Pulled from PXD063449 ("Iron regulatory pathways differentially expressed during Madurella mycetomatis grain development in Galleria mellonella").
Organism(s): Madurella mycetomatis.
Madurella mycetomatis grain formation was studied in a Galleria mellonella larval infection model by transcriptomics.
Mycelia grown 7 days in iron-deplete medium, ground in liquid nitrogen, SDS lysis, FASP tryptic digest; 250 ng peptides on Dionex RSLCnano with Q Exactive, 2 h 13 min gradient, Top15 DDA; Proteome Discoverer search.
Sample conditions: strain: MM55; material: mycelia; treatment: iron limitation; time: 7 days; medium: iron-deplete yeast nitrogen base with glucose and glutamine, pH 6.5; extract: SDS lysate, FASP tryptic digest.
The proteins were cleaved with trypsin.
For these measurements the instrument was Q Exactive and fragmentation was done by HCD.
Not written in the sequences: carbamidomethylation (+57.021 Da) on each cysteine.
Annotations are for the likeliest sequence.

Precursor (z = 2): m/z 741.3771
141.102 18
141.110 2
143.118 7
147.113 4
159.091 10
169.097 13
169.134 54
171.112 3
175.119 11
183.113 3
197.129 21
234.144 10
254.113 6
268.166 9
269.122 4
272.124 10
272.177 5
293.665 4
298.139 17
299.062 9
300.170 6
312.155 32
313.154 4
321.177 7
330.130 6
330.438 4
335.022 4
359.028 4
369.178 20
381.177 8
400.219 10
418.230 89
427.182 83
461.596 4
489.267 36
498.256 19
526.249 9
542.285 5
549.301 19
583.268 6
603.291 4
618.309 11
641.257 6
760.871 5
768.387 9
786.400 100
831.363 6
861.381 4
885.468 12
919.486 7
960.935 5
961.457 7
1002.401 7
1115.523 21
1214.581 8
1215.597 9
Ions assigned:
ion	m/z
y1+ +K	147.11
y2+ +S	234.14
y3+ +S	321.18
y4+ +P	418.23
y5+ +A	489.27
y6+ +E	618.31
y8+ +PA	786.40
y9+ +V	885.47
y11+ +DD	1115.52
y12+ +V	1214.58
b2+ +GL	171.11
b3+ +P	268.17
y4-H2O+	400.22
y8-H2O+	768.39
a2+	143.12
PA-CO internal	141.10
PA internal	169.10
PV-CO internal	169.13
PV internal	197.13
AEA-H2O internal	254.11
AEA internal	272.12
PAE internal	298.14
PVD internal	312.16
VDD internal	330.13
PAEA internal	369.18
PVDD internal	427.18
PVDDV internal	526.25
Assignment: GLPVDDVPAEAPSSK - 99%
PTMs: none
Chemical formula: C64H104N16O24
Theoretical neutral mass: 1480.7409 Da
Error: -0.9 ppm
Explained intensity: 76%
Backbone bonds with an ion: 11 of 14
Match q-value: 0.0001
Taxon: Madurella mycetomatis
Residues whose order the peaks leave open: G1-L2, P8-A9